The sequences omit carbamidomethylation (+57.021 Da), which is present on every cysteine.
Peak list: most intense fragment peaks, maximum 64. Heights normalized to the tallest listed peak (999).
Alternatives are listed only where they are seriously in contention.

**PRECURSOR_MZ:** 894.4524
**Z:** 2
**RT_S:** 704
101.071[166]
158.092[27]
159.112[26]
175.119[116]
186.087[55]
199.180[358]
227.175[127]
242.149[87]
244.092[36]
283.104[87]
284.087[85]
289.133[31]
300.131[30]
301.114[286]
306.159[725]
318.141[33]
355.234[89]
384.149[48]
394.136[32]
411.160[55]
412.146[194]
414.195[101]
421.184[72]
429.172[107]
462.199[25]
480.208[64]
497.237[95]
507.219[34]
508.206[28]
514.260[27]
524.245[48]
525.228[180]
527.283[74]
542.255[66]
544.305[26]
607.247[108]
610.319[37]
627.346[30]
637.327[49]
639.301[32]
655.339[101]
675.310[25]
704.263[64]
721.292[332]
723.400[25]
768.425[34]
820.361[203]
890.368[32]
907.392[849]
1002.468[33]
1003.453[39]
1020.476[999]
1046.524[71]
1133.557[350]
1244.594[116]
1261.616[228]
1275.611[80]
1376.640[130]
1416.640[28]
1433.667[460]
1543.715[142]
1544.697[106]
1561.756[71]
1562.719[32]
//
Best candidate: LIQGDQILSVNGEDMR
Est. probability: 0.99
PTMs: none; Formula: C74H126N22O27S; Calculated mass: 1786.8883 Da; Mass error: +1.1 ppm; Share of listed intensity explained: 82%; Backbone bonds with an ion: 13 of 15
Marked peaks:
  101.07 imm(Q)
  158.09 y1-NH3
  175.12 y1
  186.09 int. QG
  199.18 a2
  227.18 b2
  242.15 int. IQ
  244.09 int. DQ
  289.13 y2-NH3
  301.11 int. QGD
  306.16 y2
  355.23 b3
  414.20 int. IQGD
  421.18 y3
  429.17 int. QGDQ
  527.28 b5
  607.25 y5
  627.35 a6
  637.33 b6-H2O
  655.34 b6
  704.26 y6-NH3
  721.29 y6
  768.43 b7
  820.36 y7
  890.37 y8-NH3
  907.39 y8
  1002.47 y9-H2O
  1003.45 y9-NH3
  1020.48 y9
  1133.56 y10
  1244.59 y11-NH3
  1261.62 y11
  1376.64 y12
  1416.64 y13-NH3
  1433.67 y13
  1543.72 y14-H2O
  1544.70 y14-NH3

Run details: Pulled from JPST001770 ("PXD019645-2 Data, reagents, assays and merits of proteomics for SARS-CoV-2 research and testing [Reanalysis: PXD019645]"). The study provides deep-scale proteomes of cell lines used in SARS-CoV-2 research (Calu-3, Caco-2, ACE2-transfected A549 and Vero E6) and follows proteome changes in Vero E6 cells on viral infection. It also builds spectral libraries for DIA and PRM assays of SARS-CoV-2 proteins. Proteolytic enzyme: trypsin. Mass spectrometer: Orbitrap Fusion Lumos.